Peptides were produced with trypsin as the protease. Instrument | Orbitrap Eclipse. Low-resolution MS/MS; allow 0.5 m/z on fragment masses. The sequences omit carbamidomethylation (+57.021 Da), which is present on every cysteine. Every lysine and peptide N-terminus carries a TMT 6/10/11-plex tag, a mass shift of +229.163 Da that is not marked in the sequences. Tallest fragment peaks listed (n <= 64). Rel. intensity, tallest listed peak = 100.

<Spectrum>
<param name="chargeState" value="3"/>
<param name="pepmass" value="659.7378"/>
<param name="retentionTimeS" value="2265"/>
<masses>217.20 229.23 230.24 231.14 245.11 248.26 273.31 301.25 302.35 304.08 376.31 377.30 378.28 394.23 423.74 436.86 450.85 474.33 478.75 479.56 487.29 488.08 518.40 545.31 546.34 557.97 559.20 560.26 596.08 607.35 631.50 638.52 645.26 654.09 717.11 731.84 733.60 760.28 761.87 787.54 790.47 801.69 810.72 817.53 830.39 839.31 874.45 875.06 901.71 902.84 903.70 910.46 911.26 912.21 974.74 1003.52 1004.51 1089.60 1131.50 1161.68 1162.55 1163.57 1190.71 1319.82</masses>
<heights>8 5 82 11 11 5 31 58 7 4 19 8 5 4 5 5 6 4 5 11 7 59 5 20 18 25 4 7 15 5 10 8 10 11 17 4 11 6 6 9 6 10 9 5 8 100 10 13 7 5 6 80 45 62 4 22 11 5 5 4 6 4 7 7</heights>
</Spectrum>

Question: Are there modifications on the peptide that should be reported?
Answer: Negative.

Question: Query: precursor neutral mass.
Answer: Evaluating 3 × (m/z − 1.00728) gives 1976.192 Da.

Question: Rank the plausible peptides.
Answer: APFLETDQLKK (secure)

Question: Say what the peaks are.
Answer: 273.31 a1; 301.25 b1; 376.31 y1; 394.23 b5^2+; 488.08 y4^2+; 545.31 b3; 596.08 y6^2+; 654.09 precursor-H2O^3+; 717.11 y8^2+; 733.60 y2; 787.54 b5; 790.47 y9^2+; 801.69 b10^2+; 839.31 y10^2+; 974.74 y4; 1003.52 b7; 1004.51 b7 isotope; 1089.60 y5; 1131.50 b8; 1190.71 y6; 1319.82 y7

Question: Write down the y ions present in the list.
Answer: y1, y2, y4, y5, y6, y7, y8, y9 and y10.

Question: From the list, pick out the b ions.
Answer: b1, b3, b5, b7, b8 and b10.

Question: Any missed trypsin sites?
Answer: 1; cleavage was missed after K10.

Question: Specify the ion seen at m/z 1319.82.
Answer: At m/z 1319.82 the ion is y7, which denotes the last 7 residues (ETDQLKK), charge 1+.